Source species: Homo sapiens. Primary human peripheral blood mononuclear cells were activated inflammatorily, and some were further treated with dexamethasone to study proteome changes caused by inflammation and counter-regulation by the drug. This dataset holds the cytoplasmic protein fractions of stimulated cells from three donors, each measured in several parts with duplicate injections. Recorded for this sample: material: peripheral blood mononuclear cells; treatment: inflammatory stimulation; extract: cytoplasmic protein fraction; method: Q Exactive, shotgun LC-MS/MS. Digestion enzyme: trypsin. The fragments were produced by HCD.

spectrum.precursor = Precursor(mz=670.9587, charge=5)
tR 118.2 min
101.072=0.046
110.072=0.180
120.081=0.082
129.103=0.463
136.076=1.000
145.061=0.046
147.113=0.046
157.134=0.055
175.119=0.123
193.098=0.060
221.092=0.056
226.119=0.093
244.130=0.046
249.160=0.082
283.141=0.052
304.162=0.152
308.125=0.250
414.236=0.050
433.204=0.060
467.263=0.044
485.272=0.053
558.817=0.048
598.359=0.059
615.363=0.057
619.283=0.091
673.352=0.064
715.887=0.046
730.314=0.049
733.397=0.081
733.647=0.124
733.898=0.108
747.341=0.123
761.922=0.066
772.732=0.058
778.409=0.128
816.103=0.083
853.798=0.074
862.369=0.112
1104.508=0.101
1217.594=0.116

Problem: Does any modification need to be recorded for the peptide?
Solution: No.

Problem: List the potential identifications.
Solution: SGYLAGDKLLPQRVLEQHKLNKDQWEER, very strong, 99%

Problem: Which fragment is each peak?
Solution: {"y1": 175.119, "y2": 304.162, "y3": 433.204, "y4": 619.283, "y5": 747.341, "y6": 862.369, "y8": 1104.508, "y9": 1217.594, "y10^2+": 673.352, "y18^3+": 778.409, "y19^3+": 816.103, "y20^3+": 853.798, "b2": 145.061, "b3": 308.125, "b13^3+": 467.263, "y5-NH3": 730.314, "internal GY-CO": 193.098, "internal GY": 221.092, "internal PQ": 226.119, "internal DK": 244.130, "internal GDKL": 414.236, "imm Q": 101.072, "imm H": 110.072, "imm Y": 136.076}

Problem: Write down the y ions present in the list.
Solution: y1, y2, y3, y4, y5, y6, y8, y9, y10, y18, y19 and y20.